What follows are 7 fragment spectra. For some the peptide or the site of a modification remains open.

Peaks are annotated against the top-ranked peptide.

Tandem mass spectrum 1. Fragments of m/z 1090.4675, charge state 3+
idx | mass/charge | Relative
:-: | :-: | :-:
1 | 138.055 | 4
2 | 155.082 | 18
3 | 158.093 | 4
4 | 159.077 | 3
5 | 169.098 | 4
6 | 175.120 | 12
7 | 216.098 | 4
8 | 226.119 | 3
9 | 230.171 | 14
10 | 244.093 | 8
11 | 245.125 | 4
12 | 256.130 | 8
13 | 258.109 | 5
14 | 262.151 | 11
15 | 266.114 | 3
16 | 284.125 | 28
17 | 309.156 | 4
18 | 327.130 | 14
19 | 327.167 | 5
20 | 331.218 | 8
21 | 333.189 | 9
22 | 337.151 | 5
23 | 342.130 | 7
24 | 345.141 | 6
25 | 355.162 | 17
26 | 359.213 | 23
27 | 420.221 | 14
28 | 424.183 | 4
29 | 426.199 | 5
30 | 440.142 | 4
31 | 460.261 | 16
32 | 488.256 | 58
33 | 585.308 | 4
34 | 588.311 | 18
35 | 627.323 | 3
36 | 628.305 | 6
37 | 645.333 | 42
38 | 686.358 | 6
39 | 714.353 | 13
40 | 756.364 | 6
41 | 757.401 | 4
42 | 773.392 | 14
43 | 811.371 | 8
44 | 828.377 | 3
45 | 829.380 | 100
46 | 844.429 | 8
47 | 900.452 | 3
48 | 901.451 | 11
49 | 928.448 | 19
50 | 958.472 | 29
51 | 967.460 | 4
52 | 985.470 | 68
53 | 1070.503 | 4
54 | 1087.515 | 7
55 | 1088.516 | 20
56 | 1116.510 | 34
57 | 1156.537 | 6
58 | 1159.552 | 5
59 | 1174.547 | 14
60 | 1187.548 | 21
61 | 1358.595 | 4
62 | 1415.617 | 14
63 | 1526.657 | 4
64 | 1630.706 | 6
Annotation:
175.120	y1
262.151	y2
333.189	y3
420.221	y4
588.311	y6
645.333	y7
773.392	y8
844.429	y9
901.451	y10
958.472	y11
1087.515	y12
1174.547	y13
359.213	b1
488.256	b2
585.308	b3
714.353	b4
829.380	b5
928.448	b6
985.470	b7
1116.510	b8
1187.548	b9
158.093	y1-NH3
245.125	y2-NH3
627.323	y7-H2O
628.305	y7-NH3
756.364	y8-NH3
1156.537	y13-H2O
1358.595	y15-H3PO4
1415.617	y16-H3PO4
1630.706	y18-H3PO4
811.371	b5-H2O
967.460	b7-H2O
331.218	a1
460.261	a2
686.358	a4
900.452	a6
1088.516	a8
1159.552	a9
155.082	PG internal
159.077	AS internal
169.098	AP internal
216.098	SQ internal
226.119	APG internal
244.093	EGG internal
256.130	PAS internal
258.109	GEA internal
266.114	PGE-H2O internal
284.125	PGE internal
327.167	PASA internal
342.130	PED internal
345.141	GEAS internal
355.162	APGE internal
230.171	whole tag
Top candidate: (+229.16)-EEPEDVGMAPGEASQGS(+79.97)DSEGGAQGPASASR (confidence 80%) or (+229.16)-EEPEDVGMAPGEASQGSDS(+79.97)EGGAQGPASASR (confidence 15%)
Positional isomers that this scan does not fully resolve.
Species: Mus musculus

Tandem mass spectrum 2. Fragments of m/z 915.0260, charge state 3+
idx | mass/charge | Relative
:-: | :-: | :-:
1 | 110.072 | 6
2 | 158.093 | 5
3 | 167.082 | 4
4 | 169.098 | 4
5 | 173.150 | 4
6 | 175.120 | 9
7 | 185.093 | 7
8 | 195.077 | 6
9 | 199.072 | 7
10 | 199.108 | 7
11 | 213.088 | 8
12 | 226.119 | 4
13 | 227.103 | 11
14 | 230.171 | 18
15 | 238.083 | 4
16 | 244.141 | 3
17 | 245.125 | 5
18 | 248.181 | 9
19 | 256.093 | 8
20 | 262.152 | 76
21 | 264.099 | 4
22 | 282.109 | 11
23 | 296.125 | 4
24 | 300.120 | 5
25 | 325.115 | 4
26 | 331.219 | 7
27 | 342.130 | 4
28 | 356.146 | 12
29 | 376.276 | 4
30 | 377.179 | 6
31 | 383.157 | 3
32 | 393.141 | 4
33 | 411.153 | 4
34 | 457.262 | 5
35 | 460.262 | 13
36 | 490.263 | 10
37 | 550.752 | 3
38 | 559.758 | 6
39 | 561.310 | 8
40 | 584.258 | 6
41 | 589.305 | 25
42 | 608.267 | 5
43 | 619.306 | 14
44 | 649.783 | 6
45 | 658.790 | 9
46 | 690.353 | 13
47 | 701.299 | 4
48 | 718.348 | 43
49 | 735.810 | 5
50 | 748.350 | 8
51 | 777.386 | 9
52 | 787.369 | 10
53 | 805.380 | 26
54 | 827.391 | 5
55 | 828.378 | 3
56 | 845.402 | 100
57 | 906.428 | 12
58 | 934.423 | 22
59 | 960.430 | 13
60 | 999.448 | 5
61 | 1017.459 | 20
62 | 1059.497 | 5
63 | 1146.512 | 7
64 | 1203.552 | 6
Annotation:
175.120	y1
262.152	y2
377.179	y3
490.263	y4
619.306	y5
748.350	y6
845.402	y7
960.430	y8
1059.497	y9
1203.552	y11
331.219	b1
460.262	b2
589.305	b3
718.348	b4
805.380	b5
934.423	b6
158.093	y1-NH3
244.141	y2-H2O
245.125	y2-NH3
827.391	y7-H2O
828.378	y7-NH3
787.369	b5-H2O
1017.459	b7-H3PO4
561.310	a3
690.353	a4
777.386	a5
906.428	a6
185.093	DP-CO internal
199.108	PE-CO internal
213.088	DP internal
227.103	PE internal
342.130	DPE internal
356.146	PEE internal
584.258	PEELD internal
230.171	whole tag
Top candidate: (+229.16)-TEEESET(+79.97)ES(+79.97)EGSVDPEELDSR (confidence 85%) or (+229.16)-TEEESETES(+79.97)EGS(+79.97)VDPEELDSR (confidence 5%) or (+229.16)-TEEESET(+79.97)ESEGS(+79.97)VDPEELDSR (confidence 5%)
Positional isomers that this scan does not fully resolve.
Modifications: a TMT 6/10/11-plex tag on the N-terminus, phosphorylation on T7 and phosphorylation on S9 | Calculated mass: 2742.0521 Da | Bonds covered: 16 of 20 | Species: Mus musculus

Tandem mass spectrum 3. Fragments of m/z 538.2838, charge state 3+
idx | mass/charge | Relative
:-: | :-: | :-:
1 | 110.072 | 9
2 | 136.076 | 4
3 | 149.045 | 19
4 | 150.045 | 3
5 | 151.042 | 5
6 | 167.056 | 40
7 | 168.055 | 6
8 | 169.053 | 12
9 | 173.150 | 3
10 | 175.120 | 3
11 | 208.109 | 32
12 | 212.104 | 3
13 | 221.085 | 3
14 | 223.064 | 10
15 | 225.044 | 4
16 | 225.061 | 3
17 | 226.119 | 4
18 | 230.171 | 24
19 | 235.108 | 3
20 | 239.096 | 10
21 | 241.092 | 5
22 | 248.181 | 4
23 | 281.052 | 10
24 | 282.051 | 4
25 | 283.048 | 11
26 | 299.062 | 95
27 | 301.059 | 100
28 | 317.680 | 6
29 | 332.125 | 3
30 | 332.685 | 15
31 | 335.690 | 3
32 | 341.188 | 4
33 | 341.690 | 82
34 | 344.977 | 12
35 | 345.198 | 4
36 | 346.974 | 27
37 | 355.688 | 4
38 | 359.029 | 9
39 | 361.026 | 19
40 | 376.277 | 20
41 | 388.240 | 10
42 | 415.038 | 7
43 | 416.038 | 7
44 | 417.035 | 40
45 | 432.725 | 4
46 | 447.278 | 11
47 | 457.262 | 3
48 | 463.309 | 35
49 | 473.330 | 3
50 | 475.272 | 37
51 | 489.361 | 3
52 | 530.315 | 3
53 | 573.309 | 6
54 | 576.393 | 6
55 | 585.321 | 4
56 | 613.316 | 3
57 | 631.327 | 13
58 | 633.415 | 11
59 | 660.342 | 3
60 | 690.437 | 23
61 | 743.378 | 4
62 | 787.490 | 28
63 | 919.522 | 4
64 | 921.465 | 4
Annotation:
376.277	y1
463.309	y2
576.393	y3
633.415	y4
690.437	y5
787.490	y6
388.240	b2
475.272	b3
457.262	b3-H2O
631.327	b5-H3PO4
447.278	a3
212.104	PGG internal
230.171	whole tag
Top candidate: (+229.16)-TGSSS(+79.97)PPGGLSK(+229.16) (confidence 90%) or (+229.16)-TGSS(+79.97)SPPGGLSK(+229.16) (confidence 10%)
Positional isomers that this scan does not fully resolve.
Modifications: a TMT 6/10/11-plex tag on the N-terminus, phosphorylation on S5 and a TMT 6/10/11-plex tag on K12 | Calculated mass: 1611.8275 Da | Bonds covered: 8 of 11 | Species: Mus musculus

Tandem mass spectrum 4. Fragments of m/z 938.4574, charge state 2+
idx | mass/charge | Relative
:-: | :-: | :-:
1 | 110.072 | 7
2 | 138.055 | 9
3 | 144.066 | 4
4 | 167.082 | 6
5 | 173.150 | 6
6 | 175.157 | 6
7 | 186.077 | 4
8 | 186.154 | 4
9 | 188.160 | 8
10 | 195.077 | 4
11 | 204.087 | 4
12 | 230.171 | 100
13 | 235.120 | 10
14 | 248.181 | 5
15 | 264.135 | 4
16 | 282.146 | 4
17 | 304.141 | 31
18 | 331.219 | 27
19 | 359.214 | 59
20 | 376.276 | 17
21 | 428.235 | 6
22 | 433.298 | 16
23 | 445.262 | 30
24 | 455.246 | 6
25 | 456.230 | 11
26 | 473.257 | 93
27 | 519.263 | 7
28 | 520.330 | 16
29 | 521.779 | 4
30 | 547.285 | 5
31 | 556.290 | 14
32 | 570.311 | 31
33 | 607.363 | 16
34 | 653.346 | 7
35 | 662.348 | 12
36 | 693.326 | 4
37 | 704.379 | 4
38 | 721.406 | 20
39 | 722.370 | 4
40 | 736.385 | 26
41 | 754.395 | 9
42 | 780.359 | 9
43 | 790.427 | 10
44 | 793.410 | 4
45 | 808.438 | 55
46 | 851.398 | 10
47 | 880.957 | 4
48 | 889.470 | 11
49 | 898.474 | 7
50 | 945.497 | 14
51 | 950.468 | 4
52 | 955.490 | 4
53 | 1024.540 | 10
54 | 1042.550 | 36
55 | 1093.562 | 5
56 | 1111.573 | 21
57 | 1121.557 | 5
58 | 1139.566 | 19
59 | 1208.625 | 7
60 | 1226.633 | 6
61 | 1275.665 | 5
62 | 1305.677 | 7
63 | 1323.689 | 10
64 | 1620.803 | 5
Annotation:
376.276	y1
433.298	y2
520.330	y3
607.363	y4
721.406	y5
808.438	y6
945.497	y7
1042.550	y8
521.779	y8^2
359.214	b1
473.257	b2
570.311	b3
704.379	y5-NH3
790.427	y6-H2O
1024.540	y8-H2O
1111.573	y9-H3PO4
556.290	y9-H3PO4^2
1208.625	y10-H3PO4
1305.677	y11-H3PO4
653.346	y11-H3PO4^2
693.326	y11-H2O^2
455.246	b2-H2O
456.230	b2-NH3
736.385	b5-H3PO4
331.219	a1
445.262	a2
889.470	precursor-H3PO4^2
235.120	PH internal
110.072	H immonium
230.171	whole tag
Top candidate: (+229.16)-ENPPS(+79.97)PHSNSSGK(+229.16) (confidence 99%)
Modifications: a TMT 6/10/11-plex tag on the N-terminus, phosphorylation on S5 and a TMT 6/10/11-plex tag on K13 | Calculated mass: 1874.8930 Da | Bonds covered: 11 of 12 | Species: Mus musculus

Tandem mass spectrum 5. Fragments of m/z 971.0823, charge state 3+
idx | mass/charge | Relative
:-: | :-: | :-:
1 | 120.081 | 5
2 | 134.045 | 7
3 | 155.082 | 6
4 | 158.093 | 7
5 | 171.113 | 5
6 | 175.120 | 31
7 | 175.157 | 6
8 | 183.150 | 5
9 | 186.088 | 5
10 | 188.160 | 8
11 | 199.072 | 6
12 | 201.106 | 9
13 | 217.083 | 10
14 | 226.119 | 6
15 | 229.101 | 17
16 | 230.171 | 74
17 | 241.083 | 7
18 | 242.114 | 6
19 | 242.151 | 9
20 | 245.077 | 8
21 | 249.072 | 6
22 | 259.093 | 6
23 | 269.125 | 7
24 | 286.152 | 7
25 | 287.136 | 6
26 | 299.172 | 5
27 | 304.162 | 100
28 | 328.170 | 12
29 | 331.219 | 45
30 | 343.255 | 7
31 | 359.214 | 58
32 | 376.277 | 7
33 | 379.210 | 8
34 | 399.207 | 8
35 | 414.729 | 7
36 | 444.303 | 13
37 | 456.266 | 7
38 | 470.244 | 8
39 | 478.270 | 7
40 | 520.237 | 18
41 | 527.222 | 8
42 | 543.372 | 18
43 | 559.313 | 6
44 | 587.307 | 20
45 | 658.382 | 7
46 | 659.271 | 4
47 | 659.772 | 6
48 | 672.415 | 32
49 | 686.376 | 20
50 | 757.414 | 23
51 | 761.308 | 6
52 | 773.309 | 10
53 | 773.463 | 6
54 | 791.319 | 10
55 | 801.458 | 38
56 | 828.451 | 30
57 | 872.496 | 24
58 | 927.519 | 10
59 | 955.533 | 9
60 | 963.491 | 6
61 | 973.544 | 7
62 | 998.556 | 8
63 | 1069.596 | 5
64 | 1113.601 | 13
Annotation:
175.120	y1
304.162	y2
520.237	y4
359.214	b1
456.266	b2
587.307	b3
686.376	b4
757.414	b5
828.451	b6
927.519	b7
998.556	b8
1069.596	b9
158.093	y1-NH3
286.152	y2-H2O
287.136	y2-NH3
791.319	y7-H3PO4
331.219	a1
559.313	a3
658.382	a4
171.113	VA internal
199.072	TD-H2O internal
201.106	PM-CO internal
217.083	TD internal
229.101	PM internal
242.151	VAA internal
245.077	DE internal
328.170	PMV internal
399.207	PMVA internal
470.244	PMVAA internal
230.171	whole tag
Top candidate: (+229.16)-EPMVAAVAALTDARDS(+79.97)DS(+79.97)SDTDER (confidence 30%) or (+229.16)-EPMVAAVAALTDARDS(+79.97)DSS(+79.97)DTDER (confidence 30%) or (+229.16)-EPMVAAVAALT(+79.97)DARDSDS(+79.97)SDTDER (confidence 15%) or (+229.16)-EPMVAAVAALT(+79.97)DARDSDSS(+79.97)DTDER (confidence 10%)
Positional isomers that this scan does not fully resolve.
Species: Mus musculus

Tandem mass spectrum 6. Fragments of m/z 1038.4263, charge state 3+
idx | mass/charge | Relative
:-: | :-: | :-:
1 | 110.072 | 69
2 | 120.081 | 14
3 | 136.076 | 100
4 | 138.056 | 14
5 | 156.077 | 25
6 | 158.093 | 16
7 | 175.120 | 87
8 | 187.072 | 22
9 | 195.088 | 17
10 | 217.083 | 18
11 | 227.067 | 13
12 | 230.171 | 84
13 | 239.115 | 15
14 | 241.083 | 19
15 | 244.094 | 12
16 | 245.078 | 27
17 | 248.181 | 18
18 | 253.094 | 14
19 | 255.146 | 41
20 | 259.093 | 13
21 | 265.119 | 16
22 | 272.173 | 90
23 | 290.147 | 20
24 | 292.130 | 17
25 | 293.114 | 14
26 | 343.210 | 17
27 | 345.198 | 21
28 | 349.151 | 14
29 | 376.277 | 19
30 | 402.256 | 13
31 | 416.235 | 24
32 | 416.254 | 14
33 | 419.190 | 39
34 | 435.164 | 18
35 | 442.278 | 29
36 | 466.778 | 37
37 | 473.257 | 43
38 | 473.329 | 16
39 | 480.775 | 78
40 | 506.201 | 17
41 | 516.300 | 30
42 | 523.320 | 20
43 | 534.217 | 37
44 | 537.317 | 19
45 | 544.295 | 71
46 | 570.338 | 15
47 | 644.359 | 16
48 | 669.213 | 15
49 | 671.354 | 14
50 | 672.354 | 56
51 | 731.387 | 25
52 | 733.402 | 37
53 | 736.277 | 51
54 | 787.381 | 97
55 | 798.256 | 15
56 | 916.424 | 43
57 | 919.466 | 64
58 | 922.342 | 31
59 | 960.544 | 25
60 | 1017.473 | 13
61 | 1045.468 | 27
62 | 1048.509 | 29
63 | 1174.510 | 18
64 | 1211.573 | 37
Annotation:
175.120	y1
290.147	y2
419.190	y3
534.217	y4
736.277	y6
922.342	y8
345.198	b1
416.254	b3^2
960.544	b4
480.775	b4^2
537.317	b5^2
158.093	y1-NH3
731.387	b9-H3PO4^2
120.081	F immonium
230.171	whole tag
Top candidate: (+229.16)-DK(+229.16)EEIFGS(+79.97)DADSEDDADSDDEDR (confidence 75%) or (+229.16)-DK(+229.16)EEIFGSDADS(+79.97)EDDADSDDEDR (confidence 25%)
Positional isomers that this scan does not fully resolve.
Species: Mus musculus

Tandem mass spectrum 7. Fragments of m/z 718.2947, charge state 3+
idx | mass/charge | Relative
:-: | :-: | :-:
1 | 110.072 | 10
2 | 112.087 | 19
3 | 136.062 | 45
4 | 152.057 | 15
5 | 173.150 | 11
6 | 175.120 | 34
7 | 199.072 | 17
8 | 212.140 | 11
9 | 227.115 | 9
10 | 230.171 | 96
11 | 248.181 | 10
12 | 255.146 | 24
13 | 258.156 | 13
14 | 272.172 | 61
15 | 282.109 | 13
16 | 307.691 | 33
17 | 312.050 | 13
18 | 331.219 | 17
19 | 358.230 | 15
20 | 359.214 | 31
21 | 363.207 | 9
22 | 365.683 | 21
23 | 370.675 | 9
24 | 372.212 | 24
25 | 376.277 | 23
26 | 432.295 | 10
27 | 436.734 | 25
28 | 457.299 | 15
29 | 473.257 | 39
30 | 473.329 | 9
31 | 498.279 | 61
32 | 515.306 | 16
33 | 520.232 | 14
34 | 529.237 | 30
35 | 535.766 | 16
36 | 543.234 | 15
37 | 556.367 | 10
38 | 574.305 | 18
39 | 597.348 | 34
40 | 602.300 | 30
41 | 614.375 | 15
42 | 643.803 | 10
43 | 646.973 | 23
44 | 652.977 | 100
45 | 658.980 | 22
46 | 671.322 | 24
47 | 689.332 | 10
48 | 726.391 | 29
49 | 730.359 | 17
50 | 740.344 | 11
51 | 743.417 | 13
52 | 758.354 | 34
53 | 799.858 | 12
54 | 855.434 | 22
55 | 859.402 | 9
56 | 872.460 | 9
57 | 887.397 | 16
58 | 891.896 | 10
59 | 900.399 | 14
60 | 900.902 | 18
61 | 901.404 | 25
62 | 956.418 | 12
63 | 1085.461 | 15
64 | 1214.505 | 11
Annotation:
175.120	y1
272.172	y2
515.306	y4
258.156	y4^2
614.375	y5
307.691	y5^2
743.417	y6
372.212	y6^2
872.460	y7
436.734	y7^2
359.214	b1
473.257	b2
602.300	b3
689.332	b4
255.146	y2-NH3
498.279	y4-NH3
597.348	y5-NH3
726.391	y6-NH3
363.207	y6-H2O^2
855.434	y7-NH3
535.766	y9-H3PO4^2
671.322	b4-H2O
758.354	b5-H3PO4
887.397	b6-H3PO4
331.219	a1
574.305	a3
112.087	R-NH3 immonium
230.171	whole tag
Top candidate: (+229.16)-ENESS(+79.97)ES(+79.97)EEEVSRPR (confidence 50%) or (+229.16)-ENES(+79.97)SES(+79.97)EEEVSRPR (confidence 50%)
Positional isomers that this scan does not fully resolve.
Species: Mus musculus

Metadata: The sample is from Mus musculus.